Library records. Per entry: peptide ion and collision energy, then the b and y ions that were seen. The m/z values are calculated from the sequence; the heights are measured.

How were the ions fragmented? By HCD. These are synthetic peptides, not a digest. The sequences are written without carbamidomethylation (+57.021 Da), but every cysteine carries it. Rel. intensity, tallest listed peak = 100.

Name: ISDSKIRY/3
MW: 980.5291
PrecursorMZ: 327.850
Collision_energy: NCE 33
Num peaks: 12
182.081 4 y1
201.123 2 b2
290.184 9 y4++
333.700 30 y5++
338.182 22 y2
391.214 10 y6++
434.730 11 y7++
451.266 100 y3
531.277 1 b5
579.361 32 y4
666.393 55 y5
781.420 9 y6

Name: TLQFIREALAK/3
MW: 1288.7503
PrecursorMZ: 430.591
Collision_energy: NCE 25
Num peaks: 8
147.113 4 y1
215.139 9 b2
218.150 4 y2
344.211 1 y6++
400.753 2 y7++
474.287 16 y8++
538.317 100 y9++
594.859 19 y10++

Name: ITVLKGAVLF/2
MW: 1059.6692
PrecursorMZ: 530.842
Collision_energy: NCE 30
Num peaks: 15
166.086 32 y1
215.139 100 b2
279.170 15 y2
314.207 9 b3
427.292 9 b4
474.300 16 y9++
555.386 5 b5
612.408 2 b6
634.392 18 y6
683.445 27 b7
747.476 30 y7
782.513 27 b8
846.545 55 y8
895.598 9 b9
947.592 30 y9

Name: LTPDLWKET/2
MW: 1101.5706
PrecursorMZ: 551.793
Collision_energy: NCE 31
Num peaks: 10
120.066 13 y1
215.139 31 b2
377.203 24 y3
427.219 3 b4
444.727 100 y7++
495.251 3 y8++
563.282 19 y4
676.366 17 y5
791.393 25 y6
888.446 44 y7

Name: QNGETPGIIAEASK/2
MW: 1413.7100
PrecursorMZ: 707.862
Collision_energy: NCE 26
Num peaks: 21
147.113 2 y1
234.145 5 y2
243.109 12 b2
300.130 2 b3
305.182 7 y3
429.173 6 b4
434.225 5 y4
443.256 13 y9++
493.779 7 y10++
505.262 14 y5
530.221 7 b5
618.346 17 y6
731.430 2 y7
788.451 7 y8
797.379 1 b8
885.504 100 y9
910.463 1 b9
986.552 28 y10
1115.594 4 y11
1172.616 19 y12
1286.659 3 y13

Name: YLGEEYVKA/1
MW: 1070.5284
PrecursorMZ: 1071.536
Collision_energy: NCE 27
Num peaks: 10
218.150 19 y2
277.155 11 b2
463.219 25 b4
480.282 34 y4
592.261 48 b5
609.324 24 y5
755.325 86 b6
795.388 37 y7
854.393 100 b7
982.488 20 b8

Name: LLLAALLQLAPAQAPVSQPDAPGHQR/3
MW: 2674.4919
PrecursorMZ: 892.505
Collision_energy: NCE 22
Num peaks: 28
227.175 11 b2
340.259 4 b3
411.297 8 b4
439.217 6 y8++
482.334 24 b5
594.311 5 y5
595.418 31 b6
644.823 12 y12++
665.348 7 y6
680.342 11 y13++
708.502 21 b7
744.371 6 y14++
828.416 100 y16++
836.560 21 b8
863.935 91 y17++
877.427 19 y8
920.477 64 y18++
949.644 18 b9
984.506 76 y19++
1020.682 17 b10
1041.048 58 y20++
1097.590 29 y21++
1133.109 24 y22++
1168.627 23 y23++
1225.169 12 y24++
1288.639 12 y12
1359.676 4 y13
1655.825 6 y16